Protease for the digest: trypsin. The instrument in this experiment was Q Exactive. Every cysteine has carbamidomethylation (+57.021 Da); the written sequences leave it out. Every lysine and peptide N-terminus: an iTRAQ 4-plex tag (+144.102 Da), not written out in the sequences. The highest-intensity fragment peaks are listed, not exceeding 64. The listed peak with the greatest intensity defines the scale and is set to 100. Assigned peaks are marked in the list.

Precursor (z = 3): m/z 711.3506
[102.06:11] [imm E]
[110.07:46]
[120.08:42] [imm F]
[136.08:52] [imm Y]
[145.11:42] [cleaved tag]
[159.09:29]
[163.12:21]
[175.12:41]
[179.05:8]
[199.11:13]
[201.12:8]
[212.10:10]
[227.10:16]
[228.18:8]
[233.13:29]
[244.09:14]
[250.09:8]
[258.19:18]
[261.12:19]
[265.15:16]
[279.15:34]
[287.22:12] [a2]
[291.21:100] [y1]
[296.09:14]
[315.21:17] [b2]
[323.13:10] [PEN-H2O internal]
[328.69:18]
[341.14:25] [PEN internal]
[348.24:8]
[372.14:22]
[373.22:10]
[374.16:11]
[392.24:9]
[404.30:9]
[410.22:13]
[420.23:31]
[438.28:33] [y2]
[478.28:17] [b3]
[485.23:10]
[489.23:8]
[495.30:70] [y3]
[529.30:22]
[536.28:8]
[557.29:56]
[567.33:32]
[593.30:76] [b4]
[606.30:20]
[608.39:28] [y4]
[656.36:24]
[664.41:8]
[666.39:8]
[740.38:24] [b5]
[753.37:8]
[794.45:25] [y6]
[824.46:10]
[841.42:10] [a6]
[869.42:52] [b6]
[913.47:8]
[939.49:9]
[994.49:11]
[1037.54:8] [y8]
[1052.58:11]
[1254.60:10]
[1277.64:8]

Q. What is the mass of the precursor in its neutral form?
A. 2131.030 Da, from (m/z − 1.00728) × 3.

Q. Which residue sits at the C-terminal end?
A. Lysine (K).

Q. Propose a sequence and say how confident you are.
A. GLYDFEPENEGELGFK
How sure: 99%

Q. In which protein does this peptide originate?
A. Endophilin-A3 (Sh3gl3, Q62421), residues 292 to 307.

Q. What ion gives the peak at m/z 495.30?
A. m/z 495.30: y3, the last 3 residues (GFK), charge 1+.